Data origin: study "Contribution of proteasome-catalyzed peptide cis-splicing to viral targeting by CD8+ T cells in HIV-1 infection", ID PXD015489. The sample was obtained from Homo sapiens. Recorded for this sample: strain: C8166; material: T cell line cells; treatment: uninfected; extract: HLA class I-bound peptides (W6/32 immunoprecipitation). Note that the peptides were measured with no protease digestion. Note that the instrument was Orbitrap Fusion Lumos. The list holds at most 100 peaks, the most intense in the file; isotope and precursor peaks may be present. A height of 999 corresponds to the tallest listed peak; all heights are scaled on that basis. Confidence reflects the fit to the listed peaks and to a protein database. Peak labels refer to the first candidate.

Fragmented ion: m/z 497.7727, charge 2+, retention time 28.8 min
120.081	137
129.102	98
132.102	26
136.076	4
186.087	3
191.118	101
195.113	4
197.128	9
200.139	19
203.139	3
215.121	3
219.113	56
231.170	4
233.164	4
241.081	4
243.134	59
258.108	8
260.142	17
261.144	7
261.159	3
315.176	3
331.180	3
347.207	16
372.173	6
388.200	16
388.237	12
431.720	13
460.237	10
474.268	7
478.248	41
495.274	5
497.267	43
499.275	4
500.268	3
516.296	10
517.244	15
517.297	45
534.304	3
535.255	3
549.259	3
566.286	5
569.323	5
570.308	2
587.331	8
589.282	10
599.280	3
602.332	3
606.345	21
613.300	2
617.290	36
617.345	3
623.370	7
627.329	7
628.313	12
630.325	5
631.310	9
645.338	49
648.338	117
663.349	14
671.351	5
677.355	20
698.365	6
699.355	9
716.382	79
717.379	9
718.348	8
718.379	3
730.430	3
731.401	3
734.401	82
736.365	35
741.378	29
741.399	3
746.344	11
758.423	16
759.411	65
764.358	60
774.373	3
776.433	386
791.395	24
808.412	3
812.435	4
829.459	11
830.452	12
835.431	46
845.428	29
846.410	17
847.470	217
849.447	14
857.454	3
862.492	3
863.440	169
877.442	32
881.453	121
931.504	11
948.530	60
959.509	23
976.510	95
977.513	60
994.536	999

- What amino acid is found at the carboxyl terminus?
  Leucine or isoleucine [L/I].

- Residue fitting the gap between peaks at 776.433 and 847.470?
  A gap of 71.037 fits alanine (A), residue mass 71.037.

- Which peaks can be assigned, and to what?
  {"994.536": "precursor", "776.433": "y6", "847.470": "y7", "863.440": "b7", "120.081": "Imm-F", "648.338": "y5", "191.118": "a2", "734.401": "b6", "759.411": "y6-17", "243.134": "y2-18", "219.113": "b2", "517.297": "y4", "478.248": "b4", "845.428": "b7-18", "132.102": "y1", "606.345": "b5", "200.139": "internal AK", "846.410": "b7-17", "260.142": "internal KM", "347.207": "b3", "388.200": "internal MKQ", "758.423": "y6-18", "517.244": "internal MKQE", "388.237": "internal KMK", "829.459": "y7-18", "516.296": "internal KMKQ", "460.237": "b4-18", "631.310": "y5-17", "258.108": "internal QE", "261.144": "internal KM 13C", "372.173": "y3-17", "630.325": "y5-18", "500.268": "y4-17", "331.180": "internal AKM"}

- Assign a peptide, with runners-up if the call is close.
  1. FAKMKQEL, 0.99

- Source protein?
  Sorting nexin-5 (SNX5, Q9Y5X3), residues 121 to 128; the same sequence is also encoded elsewhere (other genes: 1).

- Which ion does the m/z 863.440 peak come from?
  What appears at m/z 863.440 is b7, namely the first 7 residues (FAKMKQE), charge 1+.

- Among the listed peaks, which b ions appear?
  b2, b3, b4, b5, b6 and b7.